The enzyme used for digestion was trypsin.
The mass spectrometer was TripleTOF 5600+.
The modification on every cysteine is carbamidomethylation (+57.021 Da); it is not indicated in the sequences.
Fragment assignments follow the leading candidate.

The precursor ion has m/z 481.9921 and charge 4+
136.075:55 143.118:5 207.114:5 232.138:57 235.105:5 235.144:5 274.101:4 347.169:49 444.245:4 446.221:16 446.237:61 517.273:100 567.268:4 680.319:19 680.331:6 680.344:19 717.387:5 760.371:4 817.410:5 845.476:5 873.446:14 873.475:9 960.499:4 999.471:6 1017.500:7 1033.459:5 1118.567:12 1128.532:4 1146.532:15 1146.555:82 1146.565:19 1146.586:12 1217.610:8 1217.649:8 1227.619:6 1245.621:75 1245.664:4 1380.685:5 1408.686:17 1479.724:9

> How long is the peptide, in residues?
Number of residues: 18.

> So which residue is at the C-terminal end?
R = arginine.

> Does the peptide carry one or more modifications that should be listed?
No reportable modification.

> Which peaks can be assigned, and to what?
y2+ (232.138), y3+ (347.169), y4+ (446.237), y5+ (517.273), y6+ (680.331), b8+ (873.446), b9+ (960.499), b10+ (1017.500), b11+ (1146.555), b12+ (1245.621), b13+ (1408.686), b14+ (1479.724), y8-NH3++ (446.221), b11-H2O+ (1128.532), b12-H2O+ (1227.619), a11+ (1118.567), a13+ (1380.685), int. YA-CO (207.114), int. YA (235.105), int. SGE (274.101), immonium Y (136.075)

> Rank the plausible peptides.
{"LSELHHGVSGEVYAVDGR": "secure, 99%"}